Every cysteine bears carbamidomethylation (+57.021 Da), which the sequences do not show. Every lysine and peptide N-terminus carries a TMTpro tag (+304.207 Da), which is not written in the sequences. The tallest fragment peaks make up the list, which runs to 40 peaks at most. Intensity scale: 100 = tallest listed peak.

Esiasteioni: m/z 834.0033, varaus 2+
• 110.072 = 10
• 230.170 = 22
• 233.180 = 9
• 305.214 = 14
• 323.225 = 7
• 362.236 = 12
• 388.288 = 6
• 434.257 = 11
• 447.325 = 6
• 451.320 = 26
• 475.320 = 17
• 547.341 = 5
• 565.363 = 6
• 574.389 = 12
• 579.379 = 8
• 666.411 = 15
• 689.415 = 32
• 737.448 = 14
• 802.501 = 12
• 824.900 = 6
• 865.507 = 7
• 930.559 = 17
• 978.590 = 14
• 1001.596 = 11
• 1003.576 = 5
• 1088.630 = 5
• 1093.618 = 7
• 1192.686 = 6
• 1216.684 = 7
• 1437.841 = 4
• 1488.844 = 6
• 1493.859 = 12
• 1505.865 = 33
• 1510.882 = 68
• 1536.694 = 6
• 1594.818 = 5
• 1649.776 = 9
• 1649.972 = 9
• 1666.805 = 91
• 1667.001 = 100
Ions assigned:
| m/z | ion |
|---|---|
| 451.32 | y1+ +K |
| 579.38 | y2+ +Q |
| 666.41 | y3+ +S |
| 737.45 | y4+ +A |
| 865.51 | y5+ +Q |
| 978.59 | y6+ +L |
| 1093.62 | y7+ +D |
| 1192.69 | y8+ +V |
| 362.24 | b1+ +G |
| 475.32 | b2+ +I |
| 574.39 | b3+ +V |
| 689.42 | b4+ +D |
| 802.50 | b5+ +L |
| 930.56 | b6+ +Q |
| 1001.60 | b7+ +A |
| 1088.63 | b8+ +S |
| 1216.68 | b9+ +Q |
| 447.33 | a2+ |
| 1667.00 | precursor+ |
| 305.21 | whole tag |
Possible peptides: {"GIVDLQASQK": "99%"}
Chemical formula: C61[13C]14H129N15[15N]4O22; Theoretical neutral mass: 1665.9911 Da; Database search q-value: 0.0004; Protein: non-specific serine/threonine protein kinase (LOC103055966, A0A9F2RC33); Location: 2114-2123; Species: Python bivittatus; Measured neutral mass: 1665.992 Da; Order not shown by the fragments: none

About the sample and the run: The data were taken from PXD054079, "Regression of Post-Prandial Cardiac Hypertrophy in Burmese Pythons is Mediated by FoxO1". The sample material stems from Python bivittatus. Conditions of this sample: material: heart ventricle tissue; mixed: pooled feeding timepoints (TMT multiplex). Proteins were proteolysed with trypsin. MS/MS acquired on Q Exactive HF-X. Peaks come from MaxQuant's processed lists, in which most multiply charged fragments are given as 1+.